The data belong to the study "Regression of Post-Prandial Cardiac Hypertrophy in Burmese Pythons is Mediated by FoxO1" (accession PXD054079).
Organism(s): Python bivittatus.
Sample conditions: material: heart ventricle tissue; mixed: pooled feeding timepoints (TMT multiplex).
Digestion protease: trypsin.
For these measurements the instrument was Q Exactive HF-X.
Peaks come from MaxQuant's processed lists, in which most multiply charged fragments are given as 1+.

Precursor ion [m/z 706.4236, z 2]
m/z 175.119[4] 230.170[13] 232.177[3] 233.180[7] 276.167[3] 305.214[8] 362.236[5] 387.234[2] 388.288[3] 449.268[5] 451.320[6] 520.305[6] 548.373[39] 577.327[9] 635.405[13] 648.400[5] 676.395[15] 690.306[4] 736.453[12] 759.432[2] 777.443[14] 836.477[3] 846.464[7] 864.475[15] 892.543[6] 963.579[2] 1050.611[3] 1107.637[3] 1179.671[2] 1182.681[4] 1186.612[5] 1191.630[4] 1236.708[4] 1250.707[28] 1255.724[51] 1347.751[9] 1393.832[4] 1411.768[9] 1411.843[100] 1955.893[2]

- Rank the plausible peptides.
  1. [TMTpro]-GSAGVTSPK[TMTpro]	99%

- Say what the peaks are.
  y1 451.320 | y2 548.373 | y3 635.405 | y4 736.453 | y6 892.543 | y7 963.579 | y8 1050.611 | b1 362.236 | b2 449.268 | b3 520.305 | b4 577.327 | b5 676.395 | b6 777.443 | b7 864.475 | b6-H2O 759.432 | b7-H2O 846.464 | a5 648.400 | a7 836.477 | prec 1411.843 | whole tag 305.214

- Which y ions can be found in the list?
  y1, y2, y3, y4, y6, y7 and y8.

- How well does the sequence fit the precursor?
  Against the calculated m/z of 706.4237, the error is -0.1 ppm.

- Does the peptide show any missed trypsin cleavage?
  Zero missed sites.